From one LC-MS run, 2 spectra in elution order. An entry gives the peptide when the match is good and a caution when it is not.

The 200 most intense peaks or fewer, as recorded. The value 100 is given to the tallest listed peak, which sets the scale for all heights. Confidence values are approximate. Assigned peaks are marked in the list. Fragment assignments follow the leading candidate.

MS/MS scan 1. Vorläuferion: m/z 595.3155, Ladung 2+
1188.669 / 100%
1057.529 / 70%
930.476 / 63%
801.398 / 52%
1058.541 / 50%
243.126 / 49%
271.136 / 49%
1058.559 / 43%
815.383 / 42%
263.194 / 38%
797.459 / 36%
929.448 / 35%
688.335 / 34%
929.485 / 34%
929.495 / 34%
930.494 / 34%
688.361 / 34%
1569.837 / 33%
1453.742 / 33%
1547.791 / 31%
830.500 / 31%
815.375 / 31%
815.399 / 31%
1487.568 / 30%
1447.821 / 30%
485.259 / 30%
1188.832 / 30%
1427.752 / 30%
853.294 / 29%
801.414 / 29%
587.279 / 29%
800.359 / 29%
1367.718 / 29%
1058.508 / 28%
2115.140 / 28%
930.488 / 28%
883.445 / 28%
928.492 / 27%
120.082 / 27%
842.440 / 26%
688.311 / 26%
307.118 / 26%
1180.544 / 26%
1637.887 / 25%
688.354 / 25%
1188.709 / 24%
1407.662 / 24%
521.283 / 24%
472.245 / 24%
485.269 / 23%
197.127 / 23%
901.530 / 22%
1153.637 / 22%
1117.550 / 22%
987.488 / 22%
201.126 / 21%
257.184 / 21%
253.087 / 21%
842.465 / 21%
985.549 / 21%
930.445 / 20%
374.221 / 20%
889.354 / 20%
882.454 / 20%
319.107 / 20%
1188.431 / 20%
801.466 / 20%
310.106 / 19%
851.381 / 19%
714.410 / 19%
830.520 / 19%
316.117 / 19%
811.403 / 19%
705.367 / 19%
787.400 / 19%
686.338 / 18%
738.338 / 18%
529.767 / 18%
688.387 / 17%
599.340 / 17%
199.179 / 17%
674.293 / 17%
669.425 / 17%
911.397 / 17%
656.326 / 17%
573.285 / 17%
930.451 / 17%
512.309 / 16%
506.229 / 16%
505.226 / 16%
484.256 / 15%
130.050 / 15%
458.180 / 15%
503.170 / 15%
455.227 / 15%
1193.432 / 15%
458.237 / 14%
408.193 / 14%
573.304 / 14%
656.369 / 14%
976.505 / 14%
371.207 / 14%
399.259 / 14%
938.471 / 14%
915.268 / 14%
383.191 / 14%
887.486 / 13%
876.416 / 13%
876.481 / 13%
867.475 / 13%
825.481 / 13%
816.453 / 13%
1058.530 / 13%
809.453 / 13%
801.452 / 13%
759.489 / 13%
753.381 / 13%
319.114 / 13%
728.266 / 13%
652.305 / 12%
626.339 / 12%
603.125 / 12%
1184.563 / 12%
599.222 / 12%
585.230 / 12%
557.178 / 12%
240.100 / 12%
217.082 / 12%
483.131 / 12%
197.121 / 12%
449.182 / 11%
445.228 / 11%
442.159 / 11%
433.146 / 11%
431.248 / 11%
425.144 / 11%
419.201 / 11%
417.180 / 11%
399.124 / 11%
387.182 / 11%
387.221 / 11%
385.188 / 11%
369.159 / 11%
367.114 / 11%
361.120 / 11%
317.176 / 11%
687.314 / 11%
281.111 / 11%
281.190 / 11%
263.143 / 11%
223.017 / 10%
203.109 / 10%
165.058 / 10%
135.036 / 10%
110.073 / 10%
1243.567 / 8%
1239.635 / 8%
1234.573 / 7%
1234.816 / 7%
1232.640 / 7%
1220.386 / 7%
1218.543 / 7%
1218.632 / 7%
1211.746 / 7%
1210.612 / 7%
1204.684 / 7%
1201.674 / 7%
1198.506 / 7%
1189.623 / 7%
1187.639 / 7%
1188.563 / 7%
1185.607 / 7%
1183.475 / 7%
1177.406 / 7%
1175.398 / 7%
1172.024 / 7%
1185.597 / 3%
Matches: not identified

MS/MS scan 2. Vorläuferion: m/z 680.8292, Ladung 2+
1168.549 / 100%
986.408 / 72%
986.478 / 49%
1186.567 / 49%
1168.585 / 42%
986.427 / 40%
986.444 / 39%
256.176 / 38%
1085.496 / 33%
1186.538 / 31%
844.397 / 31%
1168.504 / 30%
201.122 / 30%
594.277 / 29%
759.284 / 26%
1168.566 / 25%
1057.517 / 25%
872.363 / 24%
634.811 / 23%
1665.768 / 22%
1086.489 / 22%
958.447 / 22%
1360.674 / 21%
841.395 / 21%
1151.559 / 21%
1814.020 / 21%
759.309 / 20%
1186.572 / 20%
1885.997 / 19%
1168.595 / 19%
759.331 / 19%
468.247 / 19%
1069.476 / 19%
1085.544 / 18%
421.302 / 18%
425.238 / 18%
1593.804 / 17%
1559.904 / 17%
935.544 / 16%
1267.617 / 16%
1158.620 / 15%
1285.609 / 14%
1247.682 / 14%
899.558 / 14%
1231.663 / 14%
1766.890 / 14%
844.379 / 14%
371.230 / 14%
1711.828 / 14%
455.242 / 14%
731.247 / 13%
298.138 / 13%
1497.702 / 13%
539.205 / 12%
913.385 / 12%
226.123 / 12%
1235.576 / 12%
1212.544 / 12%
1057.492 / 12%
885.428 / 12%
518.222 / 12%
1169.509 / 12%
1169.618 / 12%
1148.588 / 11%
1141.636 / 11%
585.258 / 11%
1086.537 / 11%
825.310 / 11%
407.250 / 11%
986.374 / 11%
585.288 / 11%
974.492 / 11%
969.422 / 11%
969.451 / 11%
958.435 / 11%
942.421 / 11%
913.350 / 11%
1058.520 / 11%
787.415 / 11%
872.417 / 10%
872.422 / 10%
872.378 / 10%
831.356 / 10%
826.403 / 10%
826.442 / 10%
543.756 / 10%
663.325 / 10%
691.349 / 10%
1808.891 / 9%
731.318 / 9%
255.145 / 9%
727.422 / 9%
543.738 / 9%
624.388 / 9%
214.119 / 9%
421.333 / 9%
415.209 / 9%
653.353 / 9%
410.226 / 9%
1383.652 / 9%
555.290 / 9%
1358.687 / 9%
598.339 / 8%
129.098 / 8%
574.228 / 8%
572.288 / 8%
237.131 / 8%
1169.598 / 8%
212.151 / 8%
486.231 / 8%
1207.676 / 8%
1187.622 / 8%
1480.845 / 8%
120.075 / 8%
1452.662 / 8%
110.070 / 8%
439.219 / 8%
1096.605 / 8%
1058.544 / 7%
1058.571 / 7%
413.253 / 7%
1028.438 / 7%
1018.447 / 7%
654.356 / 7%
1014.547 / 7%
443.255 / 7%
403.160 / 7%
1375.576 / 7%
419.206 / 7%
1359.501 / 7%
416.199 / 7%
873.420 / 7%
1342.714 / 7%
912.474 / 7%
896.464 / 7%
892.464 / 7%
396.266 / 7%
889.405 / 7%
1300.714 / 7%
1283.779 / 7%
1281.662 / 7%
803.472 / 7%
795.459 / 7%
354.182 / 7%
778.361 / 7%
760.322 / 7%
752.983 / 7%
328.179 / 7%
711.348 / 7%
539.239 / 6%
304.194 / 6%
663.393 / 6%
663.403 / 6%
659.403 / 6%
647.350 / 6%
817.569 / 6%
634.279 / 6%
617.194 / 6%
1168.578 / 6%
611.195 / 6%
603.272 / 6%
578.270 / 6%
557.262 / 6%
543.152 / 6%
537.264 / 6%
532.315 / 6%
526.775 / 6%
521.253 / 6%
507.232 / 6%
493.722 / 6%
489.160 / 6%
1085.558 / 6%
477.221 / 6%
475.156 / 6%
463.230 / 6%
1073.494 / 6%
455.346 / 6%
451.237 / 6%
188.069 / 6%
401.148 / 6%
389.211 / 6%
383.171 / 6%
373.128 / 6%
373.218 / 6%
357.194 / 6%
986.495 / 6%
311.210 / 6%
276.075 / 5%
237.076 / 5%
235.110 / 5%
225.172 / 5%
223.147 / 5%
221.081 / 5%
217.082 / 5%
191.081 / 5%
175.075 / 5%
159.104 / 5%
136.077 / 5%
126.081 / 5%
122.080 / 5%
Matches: no confident match

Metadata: Material from Homo sapiens was analysed. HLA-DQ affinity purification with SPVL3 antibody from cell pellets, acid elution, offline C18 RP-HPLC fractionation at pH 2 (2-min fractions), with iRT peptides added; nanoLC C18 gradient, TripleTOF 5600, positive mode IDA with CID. Sample details: run type: fraction series; strain: IHW09075; material: HLA-homozygous B lymphoblastoid cells; medium: RPMI with 15% fetal bovine serum and sodium pyruvate; extract: HLA-DQ-bound peptides (SPVL3 antibody affinity eluate); fraction: RP-HPLC fraction 20. Enzyme field: none; sample not digested. What were the spectra measured on? TripleTOF 5600.